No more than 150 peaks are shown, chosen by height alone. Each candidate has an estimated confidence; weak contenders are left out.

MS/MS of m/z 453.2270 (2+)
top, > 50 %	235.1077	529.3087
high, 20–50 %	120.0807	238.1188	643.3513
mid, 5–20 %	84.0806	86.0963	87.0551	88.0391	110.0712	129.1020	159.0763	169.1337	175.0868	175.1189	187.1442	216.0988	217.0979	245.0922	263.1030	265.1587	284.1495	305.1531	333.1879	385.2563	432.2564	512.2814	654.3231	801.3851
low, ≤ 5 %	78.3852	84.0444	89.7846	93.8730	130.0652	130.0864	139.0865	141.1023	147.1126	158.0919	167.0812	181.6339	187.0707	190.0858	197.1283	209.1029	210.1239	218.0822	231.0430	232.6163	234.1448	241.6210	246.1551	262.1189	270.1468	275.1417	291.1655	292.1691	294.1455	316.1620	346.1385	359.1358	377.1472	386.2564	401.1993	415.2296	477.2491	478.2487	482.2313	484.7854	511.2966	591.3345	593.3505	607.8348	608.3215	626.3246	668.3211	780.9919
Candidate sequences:
- DFNPVSAR (very strong, 99%)
Modifications: none | Monoisotopic mass: 904.4403 Da | Explained intensity: 65% | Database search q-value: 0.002 | Measured neutral mass: 904.439 Da
Assignments:
  87.0551 N immonium
  88.0391 a1
  120.0807 F immonium
  158.0919 y1-NH3
  159.0763 SA internal
  169.1337 PV-CO internal
  175.1189 y1
  197.1283 PV internal
  235.1077 a2
  245.0922 b2-H2O
  246.1551 y2
  262.1189 FN internal
  263.1030 b2
  265.1587 y5++
  316.1620 y3-NH3
  333.1879 y3
  359.1358 b3-H2O
  377.1472 b3
  415.2296 y4-NH3
  432.2564 y4
  511.2966 y5-H2O
  512.2814 y5-NH3
  529.3087 y5
  626.3246 y6-NH3
  643.3513 y6

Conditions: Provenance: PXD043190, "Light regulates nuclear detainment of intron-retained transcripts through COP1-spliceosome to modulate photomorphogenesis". Taxon: Arabidopsis thaliana. Experimental condition: genotype: DCS1 overexpression (YFP tag); treatment: immunoprecipitation bait DCS1 (YFP tag). Proteins were digested with trypsin. How were the spectra acquired? On Orbitrap Fusion, using HCD.